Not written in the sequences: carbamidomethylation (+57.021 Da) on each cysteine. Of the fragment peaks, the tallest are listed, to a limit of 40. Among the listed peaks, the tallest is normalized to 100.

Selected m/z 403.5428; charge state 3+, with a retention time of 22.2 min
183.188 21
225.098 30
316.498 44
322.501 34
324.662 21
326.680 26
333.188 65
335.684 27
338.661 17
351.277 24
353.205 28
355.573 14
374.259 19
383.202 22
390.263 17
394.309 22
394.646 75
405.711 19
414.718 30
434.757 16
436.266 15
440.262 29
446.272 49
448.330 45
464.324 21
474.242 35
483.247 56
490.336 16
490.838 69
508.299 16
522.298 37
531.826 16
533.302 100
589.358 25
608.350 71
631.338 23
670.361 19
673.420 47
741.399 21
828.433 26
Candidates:
#1 (+43.01)-SLHSAHSLASR	confident
Mods: carbamylation on the N-terminus | Molecular formula: C49H81N19O17 | Monoisotopic mass: 1207.6058 Da | Precursor error: +0.7 ppm | Share of listed intensity explained: 40% | Bond coverage: 8 of 10 | Protein match: Protein transport protein Sec16A (SEC16A, O15027) | Protein's organism: Homo sapiens | Stretches of unproven order: S1-L2, S10-R11
Assignments: y5 533.302 | y3 333.188 | y9++ 483.247 | y4 446.272 | b9++ 474.242 | y9+++ 322.501 | y8++ 414.718 | y6++ 335.684 | y8 828.433 | y6-H2O++ 326.680 | y7 741.399 | y8-H2O++ 405.711 | y6 670.361 | b6++ 338.661

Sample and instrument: Source species: Homo sapiens. Experimental condition: strain: BT-474; material: cultured breast cancer cells; extract: full proteome, hydrophilic strong anion exchange fractionation; fraction: 1. The proteins had been digested by trypsin. The fragments were produced by HCD.